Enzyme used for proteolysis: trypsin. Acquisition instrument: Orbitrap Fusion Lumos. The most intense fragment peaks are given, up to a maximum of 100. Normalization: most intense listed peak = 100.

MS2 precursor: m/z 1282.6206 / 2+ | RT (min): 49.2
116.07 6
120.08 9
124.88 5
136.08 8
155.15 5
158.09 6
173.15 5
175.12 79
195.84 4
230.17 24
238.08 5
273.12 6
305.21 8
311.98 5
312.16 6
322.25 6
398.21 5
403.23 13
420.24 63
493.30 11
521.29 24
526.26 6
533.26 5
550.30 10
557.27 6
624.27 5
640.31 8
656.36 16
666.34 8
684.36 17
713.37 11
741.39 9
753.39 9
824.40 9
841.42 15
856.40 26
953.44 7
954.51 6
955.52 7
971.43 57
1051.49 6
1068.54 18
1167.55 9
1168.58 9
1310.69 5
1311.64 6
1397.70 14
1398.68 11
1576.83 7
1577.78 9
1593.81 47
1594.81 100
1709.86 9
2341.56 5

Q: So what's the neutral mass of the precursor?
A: Using (m/z − 1.00728) × 2, the mass is 2563.227 Da.

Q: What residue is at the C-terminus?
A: Arginine (R).

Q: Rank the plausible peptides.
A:
#1 [+304.2071]-DTYGDDPVSNQNIQYFLDR (confidence 0.99)

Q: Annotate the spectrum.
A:
* 120.08 = F immonium
* 136.08 = Y immonium
* 158.09 = y(1)-NH3
* 175.12 = y(1)
* 273.12 = y(2)-NH3
* 305.21 = whole tag
* 312.16 = internal DPV
* 398.21 = internal PVSN
* 403.23 = y(3)
* 420.24 = b(1)
* 493.30 = a(2)
* 521.29 = b(2)
* 526.26 = internal PVSNQ
* 550.30 = y(4)
* 640.31 = internal PVSNQN
* 656.36 = a(3)
* 666.34 = b(3)-H2O
* 684.36 = b(3)
* 713.37 = y(5)
* 741.39 = b(4)
* 824.40 = y(6)-NH3
* 841.42 = y(6)
* 856.40 = b(5)
* 954.51 = y(7)
* 955.52 = y(7) isotope
* 971.43 = b(6)
* 1068.54 = y(8)
* 1167.55 = b(8)
* 1397.70 = y(11)
* 1593.81 = y(13)

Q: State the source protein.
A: [Pyruvate dehydrogenase (acetyl-transferring)] kinase isozyme 2, mitochondrial (Pdk2, Q9JK42), residues 139 to 157.

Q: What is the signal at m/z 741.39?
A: That's b(4) at m/z 741.39, in other words the first 4 residues (DTYG), charge 1+.

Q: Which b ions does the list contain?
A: b1, b2, b3, b4, b5, b6 and b8.